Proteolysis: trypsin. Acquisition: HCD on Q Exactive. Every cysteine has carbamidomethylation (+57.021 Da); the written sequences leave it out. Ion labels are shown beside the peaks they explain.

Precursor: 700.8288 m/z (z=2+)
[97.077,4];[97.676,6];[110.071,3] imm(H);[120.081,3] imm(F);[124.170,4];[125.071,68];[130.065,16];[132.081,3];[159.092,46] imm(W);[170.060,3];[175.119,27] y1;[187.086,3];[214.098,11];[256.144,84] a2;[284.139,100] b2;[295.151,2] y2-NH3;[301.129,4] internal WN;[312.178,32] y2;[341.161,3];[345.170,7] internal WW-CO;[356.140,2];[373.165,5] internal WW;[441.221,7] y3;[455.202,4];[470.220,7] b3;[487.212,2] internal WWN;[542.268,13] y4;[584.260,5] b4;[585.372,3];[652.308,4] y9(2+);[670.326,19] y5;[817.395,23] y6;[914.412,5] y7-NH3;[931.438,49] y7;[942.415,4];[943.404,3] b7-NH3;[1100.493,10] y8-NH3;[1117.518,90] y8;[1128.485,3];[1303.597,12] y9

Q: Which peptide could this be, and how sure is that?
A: PWWNFQTEHR [0.99]